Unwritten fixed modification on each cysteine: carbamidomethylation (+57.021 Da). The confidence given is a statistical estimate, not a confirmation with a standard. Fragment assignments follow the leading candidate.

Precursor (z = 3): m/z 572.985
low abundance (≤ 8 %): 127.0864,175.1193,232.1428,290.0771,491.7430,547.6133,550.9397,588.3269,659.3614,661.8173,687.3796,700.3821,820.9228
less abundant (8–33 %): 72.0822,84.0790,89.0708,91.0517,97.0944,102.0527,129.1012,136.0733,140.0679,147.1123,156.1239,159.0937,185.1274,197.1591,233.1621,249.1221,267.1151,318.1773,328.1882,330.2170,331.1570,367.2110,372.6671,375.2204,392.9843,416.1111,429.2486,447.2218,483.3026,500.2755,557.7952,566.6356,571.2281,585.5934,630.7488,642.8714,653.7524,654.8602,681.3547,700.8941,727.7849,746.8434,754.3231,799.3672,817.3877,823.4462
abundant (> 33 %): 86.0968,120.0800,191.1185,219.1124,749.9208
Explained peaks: 147.1123 -> y1 +K | 375.2204 -> y3 +DI | 817.3877 -> y7 | 642.8714 -> y11++ | 700.3821 -> y12++ +D | 749.9208 -> y13++ +V | 823.4462 -> y14++ +F | 219.1124 -> b2 +AF | 318.1773 -> b3 +V | 659.3614 -> b6 +DLI | 129.1012 -> y1-H2O | 799.3672 -> y7-H2O | 191.1185 -> a2 | 72.0822 -> imm(V) | 84.0790 -> imm(K-NH3) | 86.0968 -> imm(L/I) | 102.0527 -> imm(E) | 120.0800 -> imm(F)
First choice: AFVDLILKPSEEDIK [confident]
Modified residues: none
Molecular formula: C79H129N17O25
Backbone bonds with an ion: 8 of 14
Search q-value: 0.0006
Source protein: glucose-6-phosphate 1-epimerase (L484_016733, W9QVI3)
Neutral mass: 1715.933 Da
Stretches of unproven order: L7-K8, P9-E12, D13-I14

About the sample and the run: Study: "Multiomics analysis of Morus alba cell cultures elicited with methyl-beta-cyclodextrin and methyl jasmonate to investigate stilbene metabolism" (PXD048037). Origin (species): Morus alba. Sample details: material: suspension culture cells; extract: total protein, phenol extraction, tryptic digest. Proteolysis was carried out with trypsin. Instrument: 6550 iFunnel Q-TOF LC/MS (fragmentation by CID).